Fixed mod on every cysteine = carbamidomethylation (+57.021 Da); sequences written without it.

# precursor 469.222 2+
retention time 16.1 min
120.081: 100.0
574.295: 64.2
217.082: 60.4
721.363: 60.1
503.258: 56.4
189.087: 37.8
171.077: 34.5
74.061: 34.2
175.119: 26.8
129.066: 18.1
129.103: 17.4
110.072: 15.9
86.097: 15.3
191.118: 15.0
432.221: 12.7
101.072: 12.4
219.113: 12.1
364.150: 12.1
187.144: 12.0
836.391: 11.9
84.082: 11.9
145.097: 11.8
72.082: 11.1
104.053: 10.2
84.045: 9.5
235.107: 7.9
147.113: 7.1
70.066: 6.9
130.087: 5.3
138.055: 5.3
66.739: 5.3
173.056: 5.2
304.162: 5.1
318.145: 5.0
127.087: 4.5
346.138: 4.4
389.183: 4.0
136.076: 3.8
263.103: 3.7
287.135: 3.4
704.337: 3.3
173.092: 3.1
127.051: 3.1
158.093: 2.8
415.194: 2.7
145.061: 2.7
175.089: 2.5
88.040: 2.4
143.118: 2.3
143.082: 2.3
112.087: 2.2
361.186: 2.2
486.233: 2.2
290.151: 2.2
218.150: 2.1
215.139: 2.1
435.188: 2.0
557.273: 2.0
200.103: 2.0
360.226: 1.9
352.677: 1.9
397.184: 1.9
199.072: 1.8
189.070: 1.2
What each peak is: 175.119 y1; 304.162 y2; 432.221 y3; 503.258 y4; 574.295 y5; 721.363 y6; 361.186 y6²⁺; 836.391 y7; 217.082 b2; 364.150 b3; 435.188 b4; 158.093 y1-NH3; 287.135 y2-NH3; 415.194 y3-NH3; 486.233 y4-NH3; 557.273 y5-NH3; 704.337 y6-NH3; 199.072 b2-H2O; 346.138 b3-H2O; 74.061 a1; 189.087 a2; 143.082 int. AA; 191.118 int. FA-CO; 200.103 int. AQ; 219.113 int. FA; 235.107 int. DF-CO; 263.103 int. DF; 290.151 int. FAA; 84.045 imm(E-H2O); 88.040 imm(D); 101.072 imm(Q); 112.087 imm(R-NH3); 120.081 imm(F)
Sequence: TDFAAQER - confident
Molecular formula: C39H60N12O15
Intensity explained: 71%
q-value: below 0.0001
Protein's organism: Paracoccus denitrificans
Neutral mass: 936.429 Da
Order not shown by the fragments: none

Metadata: Sample from Paracoccus denitrificans PD1222. Recorded for this sample: strain: PD1222; material: cells; time: mid-exponential phase; extract: SDS lysate, tryptic peptides (SP3). Protein digestion was performed with trypsin. Tandem mass spectra were obtained on Q Exactive.